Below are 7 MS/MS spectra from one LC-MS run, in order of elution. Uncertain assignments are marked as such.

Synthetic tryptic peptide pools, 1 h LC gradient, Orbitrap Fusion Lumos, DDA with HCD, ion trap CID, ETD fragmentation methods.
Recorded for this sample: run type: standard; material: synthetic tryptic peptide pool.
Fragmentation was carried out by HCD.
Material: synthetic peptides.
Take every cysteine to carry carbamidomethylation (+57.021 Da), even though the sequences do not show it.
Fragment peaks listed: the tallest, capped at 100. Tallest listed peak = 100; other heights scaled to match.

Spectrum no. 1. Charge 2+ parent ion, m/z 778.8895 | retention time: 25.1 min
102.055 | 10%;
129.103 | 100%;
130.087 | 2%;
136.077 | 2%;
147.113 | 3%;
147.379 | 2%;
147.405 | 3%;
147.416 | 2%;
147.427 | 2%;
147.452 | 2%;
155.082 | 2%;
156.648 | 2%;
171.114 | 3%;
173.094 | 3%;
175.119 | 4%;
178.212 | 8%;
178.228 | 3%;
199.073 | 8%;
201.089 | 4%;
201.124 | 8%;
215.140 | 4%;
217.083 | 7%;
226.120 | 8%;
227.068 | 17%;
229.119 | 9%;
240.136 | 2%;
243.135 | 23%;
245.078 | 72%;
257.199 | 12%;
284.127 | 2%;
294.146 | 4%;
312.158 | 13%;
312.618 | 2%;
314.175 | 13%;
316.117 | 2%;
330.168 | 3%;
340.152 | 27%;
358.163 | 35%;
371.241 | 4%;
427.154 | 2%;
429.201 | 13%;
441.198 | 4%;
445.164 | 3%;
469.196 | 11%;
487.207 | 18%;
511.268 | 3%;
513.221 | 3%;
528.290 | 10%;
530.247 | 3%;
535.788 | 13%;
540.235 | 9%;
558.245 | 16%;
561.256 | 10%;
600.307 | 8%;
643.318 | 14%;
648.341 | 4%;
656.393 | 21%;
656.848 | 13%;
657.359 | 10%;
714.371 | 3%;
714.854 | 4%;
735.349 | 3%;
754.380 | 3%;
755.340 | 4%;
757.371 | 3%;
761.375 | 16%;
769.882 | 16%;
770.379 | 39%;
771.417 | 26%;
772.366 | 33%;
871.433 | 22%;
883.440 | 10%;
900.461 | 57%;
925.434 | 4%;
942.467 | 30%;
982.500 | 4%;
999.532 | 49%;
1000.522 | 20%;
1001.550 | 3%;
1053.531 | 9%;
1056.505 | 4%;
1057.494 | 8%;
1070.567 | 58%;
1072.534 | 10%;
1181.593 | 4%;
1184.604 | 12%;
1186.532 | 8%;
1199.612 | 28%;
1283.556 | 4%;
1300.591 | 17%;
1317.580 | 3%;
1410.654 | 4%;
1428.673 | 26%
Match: unknown
Observed mass: 1555.764 Da

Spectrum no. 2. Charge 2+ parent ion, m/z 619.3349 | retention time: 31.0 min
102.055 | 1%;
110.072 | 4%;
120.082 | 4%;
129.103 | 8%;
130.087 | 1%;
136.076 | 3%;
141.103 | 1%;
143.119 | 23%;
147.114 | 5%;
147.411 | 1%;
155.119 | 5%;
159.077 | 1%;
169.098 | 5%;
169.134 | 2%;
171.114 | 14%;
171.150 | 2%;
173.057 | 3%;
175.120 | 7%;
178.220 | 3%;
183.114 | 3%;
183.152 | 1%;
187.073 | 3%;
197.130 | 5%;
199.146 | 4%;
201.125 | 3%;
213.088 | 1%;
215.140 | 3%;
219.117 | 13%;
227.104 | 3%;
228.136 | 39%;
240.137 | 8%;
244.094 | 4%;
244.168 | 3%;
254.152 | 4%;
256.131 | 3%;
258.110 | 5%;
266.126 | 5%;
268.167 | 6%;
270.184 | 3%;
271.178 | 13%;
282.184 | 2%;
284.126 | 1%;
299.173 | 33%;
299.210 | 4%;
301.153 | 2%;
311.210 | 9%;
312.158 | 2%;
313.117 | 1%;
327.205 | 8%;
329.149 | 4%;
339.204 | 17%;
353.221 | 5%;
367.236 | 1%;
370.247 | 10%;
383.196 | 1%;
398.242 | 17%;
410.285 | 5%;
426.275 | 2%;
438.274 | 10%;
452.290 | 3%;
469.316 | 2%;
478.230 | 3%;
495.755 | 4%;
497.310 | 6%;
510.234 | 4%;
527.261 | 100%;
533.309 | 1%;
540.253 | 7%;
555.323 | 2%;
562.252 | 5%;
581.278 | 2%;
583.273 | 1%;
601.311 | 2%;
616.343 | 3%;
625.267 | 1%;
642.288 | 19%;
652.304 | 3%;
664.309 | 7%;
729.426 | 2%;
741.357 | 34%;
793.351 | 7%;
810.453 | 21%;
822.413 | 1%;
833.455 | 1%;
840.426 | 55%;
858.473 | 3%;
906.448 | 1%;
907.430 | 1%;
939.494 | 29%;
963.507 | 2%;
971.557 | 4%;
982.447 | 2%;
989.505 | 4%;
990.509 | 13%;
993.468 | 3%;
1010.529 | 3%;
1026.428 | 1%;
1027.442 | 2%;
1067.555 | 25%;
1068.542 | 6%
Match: AVGAVVVDPASD[Dehydrated]R (0.55); else AVGAVVVDPAS[Dehydrated]DR (0.35)
Same sequence; the site is what is uncertain.
Observed mass: 1236.655 Da
Interpreted peaks (first sequence): 527.261 (y5); 840.426 (y8); 228.136 (b3); 741.357 (y7); 299.173 (b4); 939.494 (y9); 1067.555 (y11); 143.119 (a2); 642.288 (y6); 398.242 (b5); 171.114 (b2); 271.178 (a4); 370.247 (a5); 327.205 (int(VGAV)); 175.120 (y1); 497.310 (b6); 1068.542 (y11 M+1); 169.098 (int(PA)); 199.146 (int(VV)); 510.234 (y5-17); 1010.529 (y10); 270.184 (int(AVV)); 256.131 (int(PAS)); 171.150 (int(VV-28)); 469.316 (a6); 312.158 (int(VDP)); 625.267 (y6-17); 213.088 (int(DP)); 822.413 (y8-18); 383.196 (int(VDPA)); 284.126 (int(DPA)); 159.077 (int(AS)); 141.103 (int(PA-28))

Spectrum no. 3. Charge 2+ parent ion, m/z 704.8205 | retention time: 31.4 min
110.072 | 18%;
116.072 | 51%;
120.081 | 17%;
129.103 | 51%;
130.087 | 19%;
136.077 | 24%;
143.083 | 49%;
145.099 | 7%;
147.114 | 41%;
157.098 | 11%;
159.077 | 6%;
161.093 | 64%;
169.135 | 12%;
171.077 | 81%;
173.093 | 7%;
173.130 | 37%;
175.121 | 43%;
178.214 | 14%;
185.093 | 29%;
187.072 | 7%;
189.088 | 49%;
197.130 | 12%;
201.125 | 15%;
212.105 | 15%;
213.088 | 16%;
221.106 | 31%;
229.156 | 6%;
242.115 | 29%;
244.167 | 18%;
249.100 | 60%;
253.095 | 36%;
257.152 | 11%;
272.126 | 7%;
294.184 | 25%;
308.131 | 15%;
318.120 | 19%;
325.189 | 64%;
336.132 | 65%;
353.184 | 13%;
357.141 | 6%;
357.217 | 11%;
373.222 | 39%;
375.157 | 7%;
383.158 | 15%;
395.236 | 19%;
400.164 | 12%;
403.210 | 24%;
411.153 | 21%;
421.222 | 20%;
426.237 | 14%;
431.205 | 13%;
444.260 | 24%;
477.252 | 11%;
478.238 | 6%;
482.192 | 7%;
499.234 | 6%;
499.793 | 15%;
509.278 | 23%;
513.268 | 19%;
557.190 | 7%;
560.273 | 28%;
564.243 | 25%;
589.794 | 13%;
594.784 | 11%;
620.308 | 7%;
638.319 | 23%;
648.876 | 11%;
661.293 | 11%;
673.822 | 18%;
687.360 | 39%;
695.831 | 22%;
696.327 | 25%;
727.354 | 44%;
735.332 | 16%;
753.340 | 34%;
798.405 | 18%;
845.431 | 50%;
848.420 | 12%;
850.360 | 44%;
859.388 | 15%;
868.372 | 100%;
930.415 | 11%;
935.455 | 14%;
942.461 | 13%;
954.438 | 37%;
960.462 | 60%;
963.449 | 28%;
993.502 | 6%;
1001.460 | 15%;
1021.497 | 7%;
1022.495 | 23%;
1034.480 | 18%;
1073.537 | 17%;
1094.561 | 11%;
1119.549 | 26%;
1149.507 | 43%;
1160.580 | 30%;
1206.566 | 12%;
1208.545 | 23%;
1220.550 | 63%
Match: no reliable match
Observed mass: 1407.626 Da

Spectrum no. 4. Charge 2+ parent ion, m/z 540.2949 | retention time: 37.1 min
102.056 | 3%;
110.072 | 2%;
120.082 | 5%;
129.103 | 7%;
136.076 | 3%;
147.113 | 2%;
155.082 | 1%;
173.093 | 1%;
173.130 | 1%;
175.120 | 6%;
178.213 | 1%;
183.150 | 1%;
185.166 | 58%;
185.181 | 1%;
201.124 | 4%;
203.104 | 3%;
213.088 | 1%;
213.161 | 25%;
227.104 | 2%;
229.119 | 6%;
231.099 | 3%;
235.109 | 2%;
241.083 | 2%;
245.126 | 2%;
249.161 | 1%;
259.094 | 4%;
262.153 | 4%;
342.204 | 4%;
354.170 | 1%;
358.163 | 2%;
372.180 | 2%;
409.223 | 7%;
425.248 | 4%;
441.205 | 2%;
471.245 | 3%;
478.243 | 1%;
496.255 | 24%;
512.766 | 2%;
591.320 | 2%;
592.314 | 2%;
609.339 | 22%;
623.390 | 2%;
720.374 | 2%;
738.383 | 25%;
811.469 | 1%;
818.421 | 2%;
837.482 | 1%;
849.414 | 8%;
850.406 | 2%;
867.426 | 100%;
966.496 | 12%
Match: LVEELSFSR (0.99)
Modified residues: none | Molecular formula: C48H78N12O16 | Monoisotopic mass: 1078.5659 Da | Precursor error: +8.7 ppm | Observed mass: 1078.575 Da
Interpreted peaks: 867.426 (y7); 185.166 (a2); 738.383 (y6); 213.161 (b2); 496.255 (y4); 609.339 (y5); 966.496 (y8); 849.414 (y7-18); 409.223 (y3); 175.120 (y1); 229.119 (int(VE)); 120.082 (imm. F); 201.124 (int(LS)); 259.094 (int(EE)); 342.204 (b3); 262.153 (y2); 231.099 (int(EE-28)); 471.245 (b4); 102.056 (imm. E); 720.374 (y6-18); 850.406 (y7-17); 358.163 (int(VEE)); 372.180 (int(EEL)); 241.083 (int(EE-18)); 235.109 (int(SF)); 245.126 (y2-17); 592.314 (y5-17); 173.130 (int(LS-28)); 478.243 (y4-18); 354.170 (int(EEL-18))

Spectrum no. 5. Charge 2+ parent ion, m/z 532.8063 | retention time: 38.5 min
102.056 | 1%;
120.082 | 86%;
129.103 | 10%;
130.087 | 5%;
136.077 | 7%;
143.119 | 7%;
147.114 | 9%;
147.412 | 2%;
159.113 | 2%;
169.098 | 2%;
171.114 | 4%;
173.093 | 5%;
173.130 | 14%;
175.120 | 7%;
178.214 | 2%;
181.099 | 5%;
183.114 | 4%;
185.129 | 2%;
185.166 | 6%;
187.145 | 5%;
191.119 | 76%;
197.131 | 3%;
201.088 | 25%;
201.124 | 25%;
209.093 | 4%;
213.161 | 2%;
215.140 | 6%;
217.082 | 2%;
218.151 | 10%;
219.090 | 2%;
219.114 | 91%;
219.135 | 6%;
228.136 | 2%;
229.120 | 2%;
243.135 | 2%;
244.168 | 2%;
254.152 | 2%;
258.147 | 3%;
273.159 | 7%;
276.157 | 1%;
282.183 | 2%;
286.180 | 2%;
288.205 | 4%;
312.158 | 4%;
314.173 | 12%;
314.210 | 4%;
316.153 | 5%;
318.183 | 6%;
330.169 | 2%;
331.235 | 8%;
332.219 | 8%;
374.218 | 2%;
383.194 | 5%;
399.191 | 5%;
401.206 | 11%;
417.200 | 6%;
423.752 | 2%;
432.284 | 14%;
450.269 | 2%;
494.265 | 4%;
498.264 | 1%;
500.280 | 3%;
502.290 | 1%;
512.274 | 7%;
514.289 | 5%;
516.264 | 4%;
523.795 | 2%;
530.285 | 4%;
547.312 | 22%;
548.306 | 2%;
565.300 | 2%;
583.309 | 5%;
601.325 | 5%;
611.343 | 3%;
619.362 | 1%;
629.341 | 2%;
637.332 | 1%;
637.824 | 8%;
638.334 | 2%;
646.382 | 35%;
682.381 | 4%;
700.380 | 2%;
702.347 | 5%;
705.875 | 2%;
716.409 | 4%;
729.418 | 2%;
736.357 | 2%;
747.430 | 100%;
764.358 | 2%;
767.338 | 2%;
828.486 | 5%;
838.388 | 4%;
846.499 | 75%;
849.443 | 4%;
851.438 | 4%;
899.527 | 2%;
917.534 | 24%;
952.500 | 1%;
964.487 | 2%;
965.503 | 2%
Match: FAVTVDTLAK (0.99)
Modified residues: none | Molecular formula: C49H81N11O15 | Monoisotopic mass: 1063.5914 Da | Precursor error: +6.3 ppm | Observed mass: 1063.598 Da
Interpreted peaks: 747.430 (y7); 219.114 (b2); 120.082 (imm. F); 191.119 (a2); 846.499 (y8); 646.382 (y6); 201.124 (y2-17); 917.534 (y9); 547.312 (y5); 432.284 (y4); 401.206 (int(DTLA)); 218.151 (y2); 129.103 (y1-18); 147.114 (y1); 331.235 (y3); 143.119 (int(AV-28)); 215.140 (int(TL)); 318.183 (b3); 417.200 (int(TVDT)); 828.486 (y8-18); 316.153 (int(TVD)); 130.087 (y1-17); 187.145 (int(TL-28)); 312.158 (int(DTL-18)); 530.285 (y5-17); 171.114 (int(AV)); 314.210 (y3-17); 197.131 (int(TL-18)); 185.129 (int(LA)); 330.169 (int(DTL)); 729.418 (y7-18); 217.082 (int(DT)); 423.752 (y8(2+)); 899.527 (y9-18); 286.180 (int(TLA)); 548.306 (y5 M+1); 450.269 (y9-18(2+)); 374.218 (y7(2+))

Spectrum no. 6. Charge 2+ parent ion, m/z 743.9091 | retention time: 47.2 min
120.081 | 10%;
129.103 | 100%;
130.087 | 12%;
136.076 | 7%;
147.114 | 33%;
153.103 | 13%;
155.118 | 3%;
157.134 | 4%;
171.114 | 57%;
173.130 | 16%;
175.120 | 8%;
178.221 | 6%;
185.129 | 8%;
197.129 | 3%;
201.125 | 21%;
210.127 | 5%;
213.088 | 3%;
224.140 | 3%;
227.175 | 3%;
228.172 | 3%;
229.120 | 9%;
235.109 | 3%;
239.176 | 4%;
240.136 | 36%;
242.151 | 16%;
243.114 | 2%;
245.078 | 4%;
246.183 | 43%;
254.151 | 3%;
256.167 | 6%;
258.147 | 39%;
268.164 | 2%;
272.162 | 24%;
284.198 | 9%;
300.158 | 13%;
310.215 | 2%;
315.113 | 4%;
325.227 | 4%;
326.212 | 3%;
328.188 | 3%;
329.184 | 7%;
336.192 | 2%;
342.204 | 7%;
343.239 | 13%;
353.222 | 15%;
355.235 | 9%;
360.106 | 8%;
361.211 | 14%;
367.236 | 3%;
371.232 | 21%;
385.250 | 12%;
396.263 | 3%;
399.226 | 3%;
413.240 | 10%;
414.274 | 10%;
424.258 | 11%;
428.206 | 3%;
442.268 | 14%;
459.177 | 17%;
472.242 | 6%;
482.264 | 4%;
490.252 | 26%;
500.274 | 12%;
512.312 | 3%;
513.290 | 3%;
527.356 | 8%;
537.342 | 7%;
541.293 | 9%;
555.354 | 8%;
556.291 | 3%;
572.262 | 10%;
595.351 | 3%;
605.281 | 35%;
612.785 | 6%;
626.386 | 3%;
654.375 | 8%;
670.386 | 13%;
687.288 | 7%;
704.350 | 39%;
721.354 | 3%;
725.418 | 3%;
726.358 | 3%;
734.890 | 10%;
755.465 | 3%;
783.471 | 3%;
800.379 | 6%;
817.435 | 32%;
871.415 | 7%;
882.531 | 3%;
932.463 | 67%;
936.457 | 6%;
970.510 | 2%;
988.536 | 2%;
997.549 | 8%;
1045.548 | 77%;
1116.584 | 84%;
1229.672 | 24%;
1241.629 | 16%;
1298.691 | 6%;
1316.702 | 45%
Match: [Acetyl]-KSLALDIVDEDVK (0.90)
Modified residues: acetylation on the N-terminus | Molecular formula: C65H111N15O24 | Monoisotopic mass: 1485.7926 Da | Precursor error: +7.4 ppm | Observed mass: 1485.804 Da
Interpreted peaks: 129.103 (y1-18); 1116.584 (y10); 1045.548 (y9); 932.463 (y8); 171.114 (b1); 1316.702 (y12); 246.183 (y2); 704.350 (y6); 258.147 (b2); 240.136 (b2-18); 605.281 (y5); 147.114 (y1); 817.435 (y7); 490.252 (y4); 1229.672 (y11); 272.162 (int(SLA)); 201.125 (int(SL)); 371.232 (b3); 459.177 (int(VDED)); 1241.629 (b11); 173.130 (int(SL-28)); 353.222 (b3-18); 361.211 (y3); 442.268 (b4); 670.386 (b6); 343.239 (a3); 300.158 (int(ALD)); 385.250 (int(SLAL)); 130.087 (y1-17); 424.258 (b4-18); 414.274 (a4); 413.240 (int(LALD)); 229.120 (int(LD)); 360.106 (int(DED)); 555.354 (b5); 185.129 (int(LA)); 527.356 (a5); 342.204 (int(LDI)); 537.342 (b5-18); 1298.691 (y12-18); 472.242 (y4-18); 245.078 (int(DE)); 157.134 (int(LA-28)); 783.471 (b7); 328.188 (int(DIV)); 228.172 (y2-18); 254.151 (int(SLA-18)); 882.531 (b8); 755.465 (a7)

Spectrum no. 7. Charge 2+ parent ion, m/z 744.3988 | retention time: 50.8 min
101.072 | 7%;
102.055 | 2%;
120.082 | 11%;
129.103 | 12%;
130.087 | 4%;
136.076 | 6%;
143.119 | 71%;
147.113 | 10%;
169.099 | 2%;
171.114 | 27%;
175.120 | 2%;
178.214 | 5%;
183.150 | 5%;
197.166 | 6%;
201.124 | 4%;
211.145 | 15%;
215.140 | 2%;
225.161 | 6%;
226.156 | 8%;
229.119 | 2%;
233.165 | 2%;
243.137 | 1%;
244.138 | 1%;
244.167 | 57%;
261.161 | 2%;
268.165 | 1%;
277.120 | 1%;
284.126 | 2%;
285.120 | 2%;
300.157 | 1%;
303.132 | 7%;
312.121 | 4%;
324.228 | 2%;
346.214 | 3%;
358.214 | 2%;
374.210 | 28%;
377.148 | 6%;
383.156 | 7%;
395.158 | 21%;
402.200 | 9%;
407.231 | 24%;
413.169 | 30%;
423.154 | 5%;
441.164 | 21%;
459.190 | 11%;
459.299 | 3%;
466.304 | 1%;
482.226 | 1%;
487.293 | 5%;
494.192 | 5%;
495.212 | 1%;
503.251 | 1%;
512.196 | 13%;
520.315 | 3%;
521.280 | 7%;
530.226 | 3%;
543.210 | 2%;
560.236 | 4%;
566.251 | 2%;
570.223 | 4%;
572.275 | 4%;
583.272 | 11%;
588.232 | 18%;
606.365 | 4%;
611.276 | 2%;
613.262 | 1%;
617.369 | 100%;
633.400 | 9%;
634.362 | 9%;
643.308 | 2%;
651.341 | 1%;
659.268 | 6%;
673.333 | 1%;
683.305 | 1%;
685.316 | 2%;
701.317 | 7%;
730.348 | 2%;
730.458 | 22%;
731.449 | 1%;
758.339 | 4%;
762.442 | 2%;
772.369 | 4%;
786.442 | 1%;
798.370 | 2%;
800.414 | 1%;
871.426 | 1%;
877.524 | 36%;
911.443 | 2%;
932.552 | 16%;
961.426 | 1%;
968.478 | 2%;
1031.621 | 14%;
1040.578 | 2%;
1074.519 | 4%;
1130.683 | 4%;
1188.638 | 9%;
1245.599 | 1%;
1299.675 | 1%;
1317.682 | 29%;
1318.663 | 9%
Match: AVED[Dehydrated]DVFIPLYPK (0.45); else AVEDD[Dehydrated]VFIPLYPK (0.45)
Same sequence; the site is what is uncertain.
Observed mass: 1486.783 Da
Interpreted peaks (first sequence): 617.369 (y5); 143.119 (a2); 244.167 (y2); 877.524 (y7); 1317.682 (y11); 374.210 (int(PLY)); 171.114 (b2); 407.231 (y3); 730.458 (y6); 441.164 (int(VED[Dehydrated]D)); 211.145 (int(IP)); 512.196 (b5); 129.103 (y1-18); 459.190 (int(D[Dehydrated]DVF)); 120.082 (imm. F); 583.272 (a6); 147.113 (y1); 1318.663 (y11 M+1); 1188.638 (y10); 226.156 (y2-18); 136.076 (imm. Y); 487.293 (int(IPLY)); 183.150 (int(IP-28)); 494.192 (b5-18); 312.121 (int(D[Dehydrated]DV)); 130.087 (y1-17); 201.124 (int(VE-28)); 758.339 (b7); 520.315 (y4); 102.055 (imm. E); 229.119 (int(VE)); 261.161 (int(FI)); 730.348 (a7); 358.214 (int(FIP)); 611.276 (b6); 968.478 (b9); 324.228 (int(IPL)); 233.165 (int(FI-28)); 1299.675 (y11-18); 300.157 (b3); 871.426 (b8)